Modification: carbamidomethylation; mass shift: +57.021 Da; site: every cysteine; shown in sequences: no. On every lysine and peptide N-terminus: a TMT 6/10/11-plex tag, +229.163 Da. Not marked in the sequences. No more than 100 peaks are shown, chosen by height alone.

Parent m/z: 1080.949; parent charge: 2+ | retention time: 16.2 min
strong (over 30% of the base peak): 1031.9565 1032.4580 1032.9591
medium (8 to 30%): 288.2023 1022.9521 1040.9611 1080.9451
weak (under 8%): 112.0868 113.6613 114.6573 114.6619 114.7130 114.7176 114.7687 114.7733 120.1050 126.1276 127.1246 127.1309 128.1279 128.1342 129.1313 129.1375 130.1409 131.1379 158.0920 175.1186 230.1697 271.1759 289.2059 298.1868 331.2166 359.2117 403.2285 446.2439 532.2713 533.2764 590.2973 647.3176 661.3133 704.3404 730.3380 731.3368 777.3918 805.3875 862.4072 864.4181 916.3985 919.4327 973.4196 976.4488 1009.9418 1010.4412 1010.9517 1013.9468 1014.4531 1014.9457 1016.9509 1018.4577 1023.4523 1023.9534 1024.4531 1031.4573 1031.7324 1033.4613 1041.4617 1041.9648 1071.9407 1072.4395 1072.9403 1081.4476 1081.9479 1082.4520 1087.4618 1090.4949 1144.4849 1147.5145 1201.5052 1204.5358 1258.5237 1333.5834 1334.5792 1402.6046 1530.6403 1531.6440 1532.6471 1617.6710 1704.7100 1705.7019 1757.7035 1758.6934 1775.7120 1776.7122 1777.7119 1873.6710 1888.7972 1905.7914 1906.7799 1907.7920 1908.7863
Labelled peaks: 175.1186 y1, 288.2023 y2, 403.2285 y3, 532.2713 y4, 661.3133 y5, 359.2117 b1, 446.2439 b2, 533.2764 b3, 590.2973 b4, 647.3176 b5, 704.3404 b6, 805.3875 b7, 862.4072 b8, 919.4327 b9, 976.4488 b10, 1090.4949 b12, 1147.5145 b13, 1204.5358 b14, 1333.5834 b15, 158.0920 y1-17, 271.1759 y2-17, 730.3380 y6-98, 916.3985 y8-98, 973.4196 y9-98, 1087.4618 y11-98, 1144.4849 y12-98, 1201.5052 y13-98, 1258.5237 y14-98, 1530.6403 y18-98, 1617.6710 y19-98, 1704.7100 y20-98, 1402.6046 b16-98, 1531.6440 b17-98, 1775.7120 b19-98, 1888.7972 b20-98, 331.2166 a1, 777.3918 a7, 1031.9565 precursor-98^2+, 1071.9407 precursor-18^2+, 1080.9451 precursor^2+, 112.0868 imm(R-17), 230.1697 whole tag, 126.1276 reporter ion, 127.1246 reporter ion, 127.1309 reporter ion, 128.1279 reporter ion, 128.1342 reporter ion, 129.1313 reporter ion, 129.1375 reporter ion, 130.1409 reporter ion, 131.1379 reporter ion, 289.2059 y2 isotope, 731.3368 y6-98 isotope, 1032.4580 precursor-98^2+ isotope, 1032.9591 precursor-98^2+ 2nd isotope, 1033.4613 precursor-98^2+ 3rd isotope, 1072.4395 precursor-18^2+ isotope, 1072.9403 precursor-18^2+ 2nd isotope, 1081.4476 precursor^2+ isotope, 1081.9479 precursor^2+ 2nd isotope, 1082.4520 precursor^2+ 3rd isotope, 1334.5792 b15 isotope, 1532.6471 b17-98 isotope, 1705.7019 y20-98 isotope, 1776.7122 b19-98 isotope, 1777.7119 b19-98 2nd isotope
Best match: ESSGGGTGGGGGGGES(+79.97)EEDLR, probability 0.99
Modified residues: phosphorylation on S16
Molecular formula: C77[13C]4H131N25[15N]O41P
Calculated mass: 2159.8807 Da
Share of listed intensity explained: 83%
Protein match: Kinectin 1 (ktn1, E7F049)
Residues: 69-89
Species: Danio rerio
Measured neutral mass: 2159.883 Da

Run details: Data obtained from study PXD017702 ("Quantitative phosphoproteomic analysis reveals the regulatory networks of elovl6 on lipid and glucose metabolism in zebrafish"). The sample under study is from Danio rerio. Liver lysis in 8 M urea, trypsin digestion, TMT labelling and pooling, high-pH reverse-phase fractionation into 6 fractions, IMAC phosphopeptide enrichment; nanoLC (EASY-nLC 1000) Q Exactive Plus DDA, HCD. Conditions of this sample: material: liver; extract: IMAC phosphopeptide enrichment; tmt mix: wild type and elovl6 knockout livers. Cleavage enzyme: trypsin. Instrument used: Q Exactive Plus. Fragmentation used: HCD.